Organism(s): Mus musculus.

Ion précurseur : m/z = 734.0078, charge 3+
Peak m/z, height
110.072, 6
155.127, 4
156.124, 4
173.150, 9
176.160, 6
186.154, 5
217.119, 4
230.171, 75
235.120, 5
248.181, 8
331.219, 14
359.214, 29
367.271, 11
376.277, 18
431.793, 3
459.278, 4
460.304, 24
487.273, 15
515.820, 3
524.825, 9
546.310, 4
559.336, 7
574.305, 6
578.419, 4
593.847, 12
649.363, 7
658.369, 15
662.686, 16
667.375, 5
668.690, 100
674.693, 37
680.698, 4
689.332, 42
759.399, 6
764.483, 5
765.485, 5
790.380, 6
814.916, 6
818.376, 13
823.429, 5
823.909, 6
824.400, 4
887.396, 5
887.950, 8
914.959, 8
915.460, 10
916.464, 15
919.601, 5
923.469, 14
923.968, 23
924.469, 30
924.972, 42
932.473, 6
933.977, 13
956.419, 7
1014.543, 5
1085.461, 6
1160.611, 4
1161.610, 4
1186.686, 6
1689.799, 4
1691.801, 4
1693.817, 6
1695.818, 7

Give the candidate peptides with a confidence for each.
[TMT6plex]-EQSDES[Phospho]S[Phospho]EGEK[TMT6plex]K[TMT6plex]
Assignment confidence: 0.99

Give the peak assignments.
y(1) 376.277; y(2)++ 367.271; y(3)++ 431.793; y(4) 919.601; y(4)++ 460.304; y(5)++ 524.825; b(1) 359.214; b(2) 487.273; b(3) 574.305; b(4) 689.332; b(5) 818.376; y(5)-H2O++ 515.820; y(6)-H3PO4++ 559.336; b(6)-H3PO4 887.396; a(1) 331.219; a(2) 459.278; a(3) 546.310; a(5) 790.380; tag ion 230.171

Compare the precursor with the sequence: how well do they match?
Calculation gives m/z 734.0057, hence an error of +2.8 ppm.

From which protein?
Transcriptional regulator ATRX (Atrx, Q61687), residues 951 to 962.